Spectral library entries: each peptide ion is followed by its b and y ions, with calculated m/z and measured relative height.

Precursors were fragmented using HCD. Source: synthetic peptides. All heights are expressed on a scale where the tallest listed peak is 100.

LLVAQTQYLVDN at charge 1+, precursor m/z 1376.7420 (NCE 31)
133.061; 3 "y1" | 227.175; 73 "b2" | 248.088; 15 "y2" | 326.244; 68 "b3" | 347.156; 11 "y3" | 397.281; 49 "b4" | 460.240; 11 "y4" | 525.340; 45 "b5"
623.304; 15 "y5" | 626.387; 47 "b6" | 751.362; 10 "y6" | 754.446; 42 "b7" | 917.509; 100 "b8" | 1030.593; 28 "b9" | 1129.662; 6 "b10"

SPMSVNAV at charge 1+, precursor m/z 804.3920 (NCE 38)
118.086; 2 "y1" | 185.092; 87 "b2" | 189.123; 8 "y2" | 303.166; 8 "y3" | 316.133; 100 "b3" | 403.165; 65 "b4" | 502.233; 6 "b5" | 616.276; 4 "b6"

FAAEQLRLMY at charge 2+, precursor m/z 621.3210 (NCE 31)
182.081; 29 "y1" | 219.113; 100 "b2" | 290.150; 25 "b3" | 313.122; 12 "y2" | 408.722; 20 "b7^2" | 412.228; 2 "y6^2" | 419.193; 6 "b4" | 465.264; 9 "b8^2"
547.251; 3 "b5" | 582.307; 24 "y4" | 660.335; 1 "b6" | 695.391; 27 "y5" | 816.436; 15 "b7" | 823.449; 39 "y6" | 929.520; 16 "b8" | 952.492; 35 "y7"
1023.529; 76 "y8" | 1060.561; 9 "b9" | 1094.566; 22 "y9"

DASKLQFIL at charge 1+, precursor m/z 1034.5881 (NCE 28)
187.071; 2 "b2" | 274.103; 4 "b3" | 392.254; 2 "y3" | 402.198; 24 "b4" | 515.282; 51 "b5" | 520.313; 5 "y4" | 633.397; 2 "y5" | 643.341; 63 "b6"
761.492; 8 "y6" | 790.409; 79 "b7" | 848.524; 8 "y7" | 903.493; 100 "b8" | 919.561; 5 "y8"

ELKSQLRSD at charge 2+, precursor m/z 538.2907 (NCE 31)
221.077; 3 "y2" | 243.134; 5 "b2" | 371.229; 3 "b3" | 377.178; 13 "y3" | 417.227; 73 "y7^2" | 428.256; 2 "b7^2" | 458.261; 3 "b4" | 471.772; 7 "b8^2"
473.769; 27 "y8^2" | 490.262; 16 "y4" | 618.321; 21 "y5" | 705.353; 100 "y6" | 833.448; 28 "y7"

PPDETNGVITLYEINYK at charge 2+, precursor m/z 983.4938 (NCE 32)
147.113; 44 "y1" | 195.113; 4 "b2" | 310.140; 21 "b3" | 310.176; 83 "y2" | 424.219; 100 "y3" | 439.182; 38 "b4" | 537.303; 48 "y4" | 540.230; 21 "b5"
654.273; 17 "b6" | 666.346; 31 "y5" | 711.294; 17 "b7" | 810.363; 75 "b8" | 829.409; 33 "y6" | 923.447; 67 "b9" | 934.967; 8 "y16^2" | 942.493; 21 "y7"
1024.495; 40 "b10" | 1043.541; 29 "y8" | 1137.579; 50 "b11" | 1156.625; 38 "y9" | 1255.693; 4 "y10" | 1300.642; 10 "b12" | 1312.715; 15 "y11" | 1426.758; 8 "y12"
1429.685; 40 "b13" | 1527.805; 8 "y13" | 1542.769; 15 "b14" | 1656.812; 15 "b15"

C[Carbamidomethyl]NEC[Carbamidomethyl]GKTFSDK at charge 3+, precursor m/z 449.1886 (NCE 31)
147.113; 54 "y1" | 248.624; 3 "y4^2" | 262.140; 28 "y2" | 275.081; 29 "b2" | 299.148; 2 "y5^2" | 349.172; 70 "y3" | 363.195; 3 "y6^2" | 391.706; 27 "y7^2"
404.123; 30 "b3" | 471.721; 68 "y8^2" | 496.240; 60 "y4" | 536.242; 51 "y9^2" | 593.264; 60 "y10^2" | 597.288; 100 "y5" | 621.176; 3 "b5" | 725.383; 6 "y6"
782.404; 27 "y7" | 942.435; 21 "y8"